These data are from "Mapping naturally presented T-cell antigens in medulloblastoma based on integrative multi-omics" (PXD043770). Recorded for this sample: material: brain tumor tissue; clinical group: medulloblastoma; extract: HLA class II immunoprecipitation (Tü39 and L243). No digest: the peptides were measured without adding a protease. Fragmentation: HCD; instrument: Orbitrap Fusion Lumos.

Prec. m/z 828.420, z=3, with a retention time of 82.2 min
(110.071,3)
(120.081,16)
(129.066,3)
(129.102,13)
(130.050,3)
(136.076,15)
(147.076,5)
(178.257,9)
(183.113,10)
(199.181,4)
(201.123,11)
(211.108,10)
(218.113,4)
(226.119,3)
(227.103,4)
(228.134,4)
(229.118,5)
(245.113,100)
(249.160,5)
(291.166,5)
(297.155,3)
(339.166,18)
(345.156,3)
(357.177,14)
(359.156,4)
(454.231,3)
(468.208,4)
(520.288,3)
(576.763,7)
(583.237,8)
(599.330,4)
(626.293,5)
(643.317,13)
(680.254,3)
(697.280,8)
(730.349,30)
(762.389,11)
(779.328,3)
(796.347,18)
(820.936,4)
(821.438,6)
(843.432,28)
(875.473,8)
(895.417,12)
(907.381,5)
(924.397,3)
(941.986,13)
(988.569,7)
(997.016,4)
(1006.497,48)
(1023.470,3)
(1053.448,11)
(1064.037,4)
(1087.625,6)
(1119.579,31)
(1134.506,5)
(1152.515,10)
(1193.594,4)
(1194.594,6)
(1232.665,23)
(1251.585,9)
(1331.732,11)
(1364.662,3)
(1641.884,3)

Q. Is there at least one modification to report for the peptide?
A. No, none.

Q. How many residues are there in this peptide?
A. The peptide is 23 residues long.

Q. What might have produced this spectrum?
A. EVQPSGPEDNVVIIYLSRAGNPE
ID confidence: 99%

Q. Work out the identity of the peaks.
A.
- 129.066: int. AG
- 130.050: y1-H2O+
- 136.076: imm(Y)
- 201.123: a2+
- 211.108: b2-H2O+
- 226.119: int. QP
- 227.103: y2-H2O+
- 228.134: int. VQ
- 229.118: b2+
- 245.113: y2+
- 339.166: b3-H2O+
- 357.177: b3+
- 359.156: y3+
- 454.231: b4+
- 468.208: int. PSGPE
- 520.288: int. YLSR
- 583.237: int. PSGPED
- 626.293: y6-NH3+
- 643.317: y6+
- 730.349: y7+
- 821.438: y15-H2O++
- 843.432: y8+
- 1006.497: y9+
- 1053.448: b10+
- 1064.037: y20++
- 1119.579: y10+
- 1134.506: b11-H2O+
- 1152.515: b11+
- 1232.665: y11+
- 1251.585: b12+
- 1331.732: y12+
- 1364.662: b13+

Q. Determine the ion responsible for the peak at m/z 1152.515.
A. The ion b11+ accounts for m/z 1152.515: the first 11 residues (EVQPSGPEDNV), charge 1+.

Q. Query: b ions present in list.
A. b2, b3, b4, b10, b11, b12 and b13.

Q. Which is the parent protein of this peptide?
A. Immunoglobulin superfamily containing leucine-rich repeat protein (ISLR, O14498), residues 375 to 397.

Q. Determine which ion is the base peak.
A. At m/z 245.113 the ion is y2+, which denotes the last 2 residues (PE), charge 1+.